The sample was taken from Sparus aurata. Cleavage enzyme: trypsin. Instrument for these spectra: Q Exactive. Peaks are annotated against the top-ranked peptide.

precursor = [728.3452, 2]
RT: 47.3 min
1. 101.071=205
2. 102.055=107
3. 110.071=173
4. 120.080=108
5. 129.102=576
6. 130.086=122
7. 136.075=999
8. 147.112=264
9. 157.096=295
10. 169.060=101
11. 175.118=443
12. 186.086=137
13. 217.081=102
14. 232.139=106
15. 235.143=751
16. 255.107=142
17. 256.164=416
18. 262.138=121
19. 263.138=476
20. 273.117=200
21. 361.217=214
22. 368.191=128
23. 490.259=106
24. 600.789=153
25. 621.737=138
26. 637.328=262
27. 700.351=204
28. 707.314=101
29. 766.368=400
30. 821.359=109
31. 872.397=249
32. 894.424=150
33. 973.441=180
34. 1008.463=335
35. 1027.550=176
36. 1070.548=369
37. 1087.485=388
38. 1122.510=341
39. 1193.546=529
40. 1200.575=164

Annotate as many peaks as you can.
101.071 imm(Q)
102.055 imm(E)
120.080 imm(F)
136.075 imm(Y)
175.118 y1
186.086 int. AN
217.081 int. ES
235.143 a2
263.138 b2
361.217 y3
490.259 y4
637.328 y5
766.368 y6
894.424 y7
1008.463 y8
1122.510 y9
1193.546 y10

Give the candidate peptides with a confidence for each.
VYANNQEFESVR
Assignment confidence: 99%

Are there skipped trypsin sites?
It has none.

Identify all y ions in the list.
y1, y3, y4, y5, y6, y7, y8, y9 and y10.